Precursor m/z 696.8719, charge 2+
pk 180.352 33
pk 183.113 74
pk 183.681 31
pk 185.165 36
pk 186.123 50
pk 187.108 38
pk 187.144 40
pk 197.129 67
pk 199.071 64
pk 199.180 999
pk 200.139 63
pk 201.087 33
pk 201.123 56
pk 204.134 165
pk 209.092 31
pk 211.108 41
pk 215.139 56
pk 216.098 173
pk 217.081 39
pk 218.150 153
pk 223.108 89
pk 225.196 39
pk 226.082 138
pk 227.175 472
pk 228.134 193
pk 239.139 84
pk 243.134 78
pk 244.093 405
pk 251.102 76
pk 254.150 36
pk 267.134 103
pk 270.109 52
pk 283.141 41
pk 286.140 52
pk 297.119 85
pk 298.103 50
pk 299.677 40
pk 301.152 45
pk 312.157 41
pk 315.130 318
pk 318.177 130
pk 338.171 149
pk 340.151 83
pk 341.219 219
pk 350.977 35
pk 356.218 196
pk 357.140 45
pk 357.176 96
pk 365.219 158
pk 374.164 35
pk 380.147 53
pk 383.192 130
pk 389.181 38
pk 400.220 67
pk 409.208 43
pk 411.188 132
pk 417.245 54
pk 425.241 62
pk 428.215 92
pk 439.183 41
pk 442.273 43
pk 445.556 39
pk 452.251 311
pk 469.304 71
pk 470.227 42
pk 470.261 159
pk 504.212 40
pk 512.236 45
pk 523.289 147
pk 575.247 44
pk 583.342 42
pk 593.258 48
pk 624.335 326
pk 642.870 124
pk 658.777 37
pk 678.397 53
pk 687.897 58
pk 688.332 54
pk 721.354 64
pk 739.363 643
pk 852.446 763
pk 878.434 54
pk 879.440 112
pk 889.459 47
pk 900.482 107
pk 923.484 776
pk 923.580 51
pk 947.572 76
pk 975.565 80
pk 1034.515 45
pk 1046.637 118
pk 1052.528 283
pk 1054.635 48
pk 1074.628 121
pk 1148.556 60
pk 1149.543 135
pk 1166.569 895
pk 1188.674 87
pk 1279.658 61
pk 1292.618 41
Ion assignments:
- 199.071: int(DT-18)
- 199.180: a2
- 200.139: y2-18
- 201.087: int(EA)
- 201.123: y2-17
- 216.098: int(NE-28)
- 217.081: int(DT)
- 218.150: y2
- 226.082: int(NE-18)
- 227.175: b2
- 228.134: int(LN)
- 244.093: int(NE)
- 297.119: int(NEA-18)
- 315.130: int(NEA)
- 341.219: b3
- 357.176: int(LNE)
- 365.219: y3
- 428.215: int(LNEA)
- 452.251: y4
- 470.261: b4
- 523.289: y5
- 624.335: y6
- 721.354: y7-18
- 739.363: y7
- 852.446: y8
- 923.484: y9
- 1034.515: y10-18
- 1052.528: y10
- 1148.556: y11-18
- 1149.543: y11-17
- 1166.569: y11
- 1279.658: y12
Possible peptides:
1. LLNEALDTASFAK | 99%
Mods: none
Theoretical neutral mass: 1391.7296 Da
Error: -0.3 ppm
Protein match: DNA polymerase III, epsilon subunit (dnaQ, Q8KDK8)
Residues: 152-164
Protein's organism: Chlorobaculum tepidum
Order not fixed by the main ion series: A12-K13

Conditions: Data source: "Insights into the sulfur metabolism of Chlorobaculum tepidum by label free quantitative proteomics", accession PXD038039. Source organism: Chlorobaculum tepidum TLS. Protein cleavage by trypsin. Ion dissociation was performed by HCD.